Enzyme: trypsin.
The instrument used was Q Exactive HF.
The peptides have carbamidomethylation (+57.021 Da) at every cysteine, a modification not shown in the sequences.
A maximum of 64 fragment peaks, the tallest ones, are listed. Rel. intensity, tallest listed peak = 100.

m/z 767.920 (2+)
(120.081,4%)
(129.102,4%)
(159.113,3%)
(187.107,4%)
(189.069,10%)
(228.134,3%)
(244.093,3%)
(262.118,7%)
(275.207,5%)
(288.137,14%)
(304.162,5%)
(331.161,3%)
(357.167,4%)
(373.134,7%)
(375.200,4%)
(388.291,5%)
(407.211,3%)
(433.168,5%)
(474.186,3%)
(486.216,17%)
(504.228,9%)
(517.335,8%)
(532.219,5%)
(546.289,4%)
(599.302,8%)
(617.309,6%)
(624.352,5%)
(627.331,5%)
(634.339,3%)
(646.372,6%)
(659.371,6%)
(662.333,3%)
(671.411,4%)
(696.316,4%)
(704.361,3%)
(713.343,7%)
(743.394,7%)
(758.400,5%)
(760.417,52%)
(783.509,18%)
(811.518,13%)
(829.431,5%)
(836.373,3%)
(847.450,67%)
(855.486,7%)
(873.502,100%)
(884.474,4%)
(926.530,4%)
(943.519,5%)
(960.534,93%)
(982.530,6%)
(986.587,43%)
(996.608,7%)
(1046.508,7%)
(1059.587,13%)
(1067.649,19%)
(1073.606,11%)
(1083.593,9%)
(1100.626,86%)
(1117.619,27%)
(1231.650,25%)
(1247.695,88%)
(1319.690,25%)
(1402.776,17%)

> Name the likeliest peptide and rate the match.
MGVFNIINEELKK
How sure: secure, 99%

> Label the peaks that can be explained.
120.081: F immonium, 129.102: y1-H2O, 189.069: b2, 228.134: int. NI, 244.093: int. NE, 262.118: int. FN, 275.207: y2, 288.137: b3, 373.134: int. NEE, 375.200: int. FNI, 388.291: y3, 486.216: int. INEE, 517.335: y4, 532.219: b5-NH3, 624.352: y10++, 634.339: a6, 646.372: y5, 662.333: b6, 743.394: y6-NH3, 760.417: y6, 855.486: y7-H2O, 873.502: y7, 986.587: y8, 1083.593: y9-NH3, 1100.626: y9, 1247.695: y10